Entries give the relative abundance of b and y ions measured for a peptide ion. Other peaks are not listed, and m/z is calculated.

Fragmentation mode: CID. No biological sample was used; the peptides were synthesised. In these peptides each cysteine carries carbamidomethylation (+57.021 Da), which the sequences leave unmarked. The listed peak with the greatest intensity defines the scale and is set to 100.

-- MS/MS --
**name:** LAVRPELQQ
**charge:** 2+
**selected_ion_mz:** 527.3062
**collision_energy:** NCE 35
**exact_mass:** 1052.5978
#Ion m/z, rel_int, ion
185.128, 7, b2
275.135, 7, y2
284.197, 2, b3
385.711, 2, y6^2
388.219, 6, y3
390.242, 4, b7^2
435.246, 5, y7^2
440.298, 35, b4
454.272, 36, b8^2
470.764, 15, y8^2
614.314, 29, y5
666.393, 20, b6
770.416, 11, y6
779.477, 40, b7
869.484, 14, y7
907.536, 100, b8
940.521, 2, y8

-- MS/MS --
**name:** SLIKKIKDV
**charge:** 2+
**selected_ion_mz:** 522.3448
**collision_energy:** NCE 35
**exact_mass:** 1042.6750
#Ion m/z, rel_int, ion
201.123, 24, b2
233.113, 9, y2
314.207, 8, b3
361.208, 12, y3
365.745, 4, y6^2
406.292, 100, b7^2
422.287, 76, y7^2
442.302, 2, b4
463.805, 71, b8^2
474.292, 12, y4
478.829, 7, y8^2
570.397, 10, b5
602.387, 36, y5
683.481, 21, b6
730.482, 51, y6
811.576, 11, b7
843.566, 30, y7
926.603, 1, b8

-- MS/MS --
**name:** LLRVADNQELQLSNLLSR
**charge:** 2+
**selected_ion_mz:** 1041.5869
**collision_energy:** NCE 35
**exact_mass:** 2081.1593
#Ion m/z, rel_int, ion
383.277, 5, b3
482.345, 2, b4
488.319, 2, y4
553.382, 5, b5
602.362, 2, y5
640.852, 1, b11^2
650.865, 1, y11^2
668.409, 100, b6
689.394, 7, y6
782.452, 5, b7
802.478, 6, y7
854.473, 3, b15^2
910.510, 6, b8
928.503, 6, y16^2
930.537, 6, y8
985.045, 4, y17^2
1152.637, 5, b10
1172.663, 4, y10
1280.696, 6, b11
1300.722, 4, y11
1393.780, 5, b12
1414.765, 95, y12
1480.812, 2, b13
1529.792, 5, y13
1594.855, 2, b14
1600.829, 5, y14
1699.897, 4, y15
1707.939, 1, b15
1821.023, 2, b16
1908.055, 2, b17

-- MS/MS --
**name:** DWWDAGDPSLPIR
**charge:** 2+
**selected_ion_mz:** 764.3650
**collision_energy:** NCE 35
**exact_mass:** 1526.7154
#Ion m/z, rel_int, ion
288.203, 3, y2
302.114, 10, b2
385.256, 67, y3
488.193, 14, b3
498.340, 14, y4
520.772, 1, y10^2
585.372, 5, y5
603.220, 15, b4
613.812, 35, y11^2
674.257, 43, b5
682.425, 100, y6
706.852, 7, y12^2
731.278, 26, b6
797.452, 21, y7
846.305, 58, b7
854.473, 57, y8
925.510, 20, y9
943.358, 3, b8
1030.390, 7, b9
1040.537, 31, y10
1143.474, 56, b10
1226.616, 15, y11
1353.611, 6, b12

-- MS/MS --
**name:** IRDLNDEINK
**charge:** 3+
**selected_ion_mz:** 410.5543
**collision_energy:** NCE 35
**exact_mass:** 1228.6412
#Ion m/z, rel_int, ion
147.113, 4, y1
187.624, 3, y3^2
249.655, 5, b4^2
261.156, 27, y2
270.192, 6, b2
306.677, 66, b5^2
309.658, 21, y5^2
364.190, 44, b6^2
366.680, 17, y6^2
374.240, 100, y3
385.219, 12, b3
423.222, 4, y7^2
428.712, 40, b7^2
480.735, 5, y8^2
485.254, 10, b8^2
498.303, 17, b4
503.282, 35, y4
542.275, 5, b9^2
558.786, 5, y9^2
612.346, 17, b5
618.309, 43, y5
727.373, 5, b6
732.352, 4, y6
856.416, 4, b7

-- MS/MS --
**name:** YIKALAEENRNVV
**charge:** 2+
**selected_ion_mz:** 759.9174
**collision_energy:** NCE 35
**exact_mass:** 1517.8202
#Ion m/z, rel_int, ion
405.250, 2, b3
459.750, 1, b8^2
476.287, 9, b4
487.299, 3, y4
589.371, 10, b5
594.822, 4, b10^2
601.342, 8, y5
621.844, 27, y11^2
651.844, 20, b11^2
660.408, 8, b6
678.386, 4, y12^2
701.378, 100, b12^2
730.384, 8, y6
789.451, 4, b7
859.427, 13, y7
918.493, 4, b8
930.464, 24, y8
1032.536, 2, b9
1043.548, 17, y9
1114.585, 19, y10
1188.637, 2, b10
1242.680, 3, y11

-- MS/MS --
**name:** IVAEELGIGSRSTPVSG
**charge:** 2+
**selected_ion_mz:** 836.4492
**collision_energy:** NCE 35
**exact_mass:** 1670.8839
#Ion m/z, rel_int, ion
284.197, 2, b3
359.193, 35, y4
413.239, 1, b4
460.240, 7, y5
542.282, 3, b5
547.272, 3, y6
563.317, 2, b11^2
606.833, 2, b12^2
630.333, 2, y13^2
655.366, 8, b6
657.357, 6, b13^2
694.854, 5, y14^2
703.373, 9, y7
705.883, 6, b14^2
712.388, 11, b7
730.373, 6, y15^2
755.417, 30, b15^2
779.907, 4, y16^2
790.405, 22, y8
798.933, 36, b16^2
825.472, 8, b8
847.427, 32, y9
882.493, 6, b9
960.511, 6, y10
969.525, 4, b10
1017.532, 16, y11
1125.626, 10, b11
1130.616, 4, y12
1212.658, 13, b12
1259.659, 3, y13
1313.706, 100, b13
1388.702, 1, y14

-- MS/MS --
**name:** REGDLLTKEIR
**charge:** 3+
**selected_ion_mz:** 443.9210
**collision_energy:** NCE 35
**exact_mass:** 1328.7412
#Ion m/z, rel_int, ion
175.119, 10, y1
229.603, 2, b4^2
273.174, 10, y4^2
286.151, 2, b2
288.203, 25, y2
323.698, 41, y5^2
343.172, 4, b3
380.240, 12, y6^2
393.211, 9, b7^2
417.246, 60, y3
436.782, 100, y7^2
457.259, 1, b8^2
458.199, 96, b4
494.295, 2, y8^2
521.780, 12, b9^2
522.806, 5, y9^2
545.341, 38, y4
571.283, 63, b5
578.322, 5, b10^2
587.327, 7, y10^2
646.388, 59, y5
684.367, 34, b6
759.472, 3, y6
785.415, 10, b7

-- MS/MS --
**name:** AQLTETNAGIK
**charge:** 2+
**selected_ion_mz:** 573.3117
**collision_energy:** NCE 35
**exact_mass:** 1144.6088
#Ion m/z, rel_int, ion
200.103, 33, b2
313.187, 24, b3
317.218, 4, y3
388.255, 3, y4
414.235, 10, b4
473.764, 6, y9^2
502.298, 7, y5
537.793, 4, y10^2
543.277, 9, b5
603.346, 22, y6
644.325, 2, b6
732.389, 29, y7
758.368, 1, b7
829.405, 3, b8
833.436, 83, y8
946.520, 100, y9
999.511, 7, b10

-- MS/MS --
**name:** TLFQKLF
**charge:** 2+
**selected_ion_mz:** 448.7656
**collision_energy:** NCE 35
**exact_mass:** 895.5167
#Ion m/z, rel_int, ion
166.086, 8, y1
215.139, 36, b2
279.170, 1, y2
341.700, 11, y5^2
362.207, 4, b3
366.226, 2, b6^2
398.242, 1, y6^2
407.265, 3, y3
490.266, 1, b4
535.324, 9, y4
618.361, 2, b5
682.392, 100, y5
731.445, 17, b6

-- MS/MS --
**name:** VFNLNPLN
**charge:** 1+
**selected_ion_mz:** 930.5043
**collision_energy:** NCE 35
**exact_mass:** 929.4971
#Ion m/z, rel_int, ion
343.198, 22, y3
361.187, 14, b3
457.241, 30, y4
474.271, 8, b4
570.325, 7, y5
588.314, 100, b5
684.367, 9, y6
685.367, 11, b6
798.451, 63, b7
831.436, 2, y7

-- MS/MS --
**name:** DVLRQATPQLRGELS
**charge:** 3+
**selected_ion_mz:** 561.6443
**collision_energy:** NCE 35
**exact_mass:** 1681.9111
#Ion m/z, rel_int, ion
215.103, 4, b2
219.134, 4, y2
328.187, 3, b3
342.195, 3, b6^2
392.719, 30, b7^2
405.198, 2, y4
441.246, 8, b8^2
450.251, 57, y8^2
484.288, 2, b4
500.775, 7, y9^2
505.275, 6, b9^2
536.293, 1, y10^2
612.346, 1, b5
639.867, 13, b11^2
668.378, 1, b12^2
674.383, 6, y6
678.373, 4, y12^2
683.383, 6, b6
732.900, 28, b13^2
734.915, 29, y13^2
784.431, 33, b7
789.442, 100, b14^2
802.442, 2, y7
881.484, 3, b8
899.495, 25, y8
1000.542, 2, y9

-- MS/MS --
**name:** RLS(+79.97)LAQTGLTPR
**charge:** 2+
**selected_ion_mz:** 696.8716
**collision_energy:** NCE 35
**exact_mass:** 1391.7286
#Ion m/z, rel_int, ion
270.192, 39, b2
272.172, 45, y2
322.690, 6, y6^2
373.219, 35, y3
375.189, 4, b6^2
386.719, 4, y7^2
422.238, 3, y8^2
425.713, 8, b7^2
437.191, 13, b3
454.223, 11, b8^2
478.780, 9, y9^2
486.303, 17, y4
510.766, 2, b9^2
543.325, 47, y5
550.275, 20, b4
561.289, 16, b10^2
562.279, 6, y10^2
609.816, 8, b11^2
618.821, 65, y11^2
621.312, 41, b5
644.373, 65, y6
749.371, 31, b6
772.431, 47, y7
843.468, 93, y8
850.418, 10, b7
907.440, 5, b8
956.552, 100, y9
1020.524, 33, b9
1121.571, 14, b10
1123.551, 45, y10
1218.624, 3, b11
1236.635, 4, y11

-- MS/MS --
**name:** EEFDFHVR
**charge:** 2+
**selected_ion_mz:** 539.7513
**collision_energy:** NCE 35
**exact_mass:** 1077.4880
#Ion m/z, rel_int, ion
175.119, 14, y1
259.092, 12, b2
274.187, 25, y2
279.661, 11, y4^2
337.174, 8, y5^2
403.161, 28, b6^2
406.161, 5, b3
411.246, 100, y3
452.695, 4, b7^2
475.230, 14, y7^2
521.188, 16, b4
558.315, 44, y4
668.256, 4, b5
673.342, 29, y5
805.315, 6, b6
820.410, 48, y6
904.384, 9, b7